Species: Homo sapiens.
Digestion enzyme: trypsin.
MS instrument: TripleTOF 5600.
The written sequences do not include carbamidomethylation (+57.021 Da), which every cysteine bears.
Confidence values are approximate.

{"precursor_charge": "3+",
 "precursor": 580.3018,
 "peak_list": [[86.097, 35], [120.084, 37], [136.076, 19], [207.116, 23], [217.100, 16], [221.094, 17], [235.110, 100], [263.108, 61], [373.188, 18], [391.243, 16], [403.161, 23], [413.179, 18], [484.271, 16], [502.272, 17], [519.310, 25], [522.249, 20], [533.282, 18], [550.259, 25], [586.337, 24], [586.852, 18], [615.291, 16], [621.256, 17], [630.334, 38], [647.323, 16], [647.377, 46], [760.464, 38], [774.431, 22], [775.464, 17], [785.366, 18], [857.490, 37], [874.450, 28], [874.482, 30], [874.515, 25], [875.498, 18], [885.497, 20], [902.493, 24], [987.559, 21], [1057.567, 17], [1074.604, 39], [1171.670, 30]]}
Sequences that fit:
- DFASFPSINLQQMLK (high, 90%)
Modifications: none; Chemical formula: C79H123N19O23S; Monoisotopic mass: 1737.8760 Da; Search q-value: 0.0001; Protein: Protein O-glucosyltransferase 3 (POGLUT3, Q7Z4H8); Protein's organism: Homo sapiens; Neutral mass: 1737.884 Da; Order not fixed by the main ion series: D1-F2, A3-F5, L10-Q11, M13-K15
Ions assigned: 235.11 -> a2 | 263.11 -> b2 | 1074.60 -> y9 | 760.46 -> y6 | 630.33 -> y5-NH3 | 120.08 -> immonium F | 86.10 -> immonium L/I | 874.48 -> y7 | 1171.67 -> y10 | 519.31 -> y4 | 586.34 -> y10^2+ | 403.16 -> b4-H2O | 987.56 -> y8 | 502.27 -> y4-NH3 | 1057.57 -> y9-NH3 | 391.24 -> y3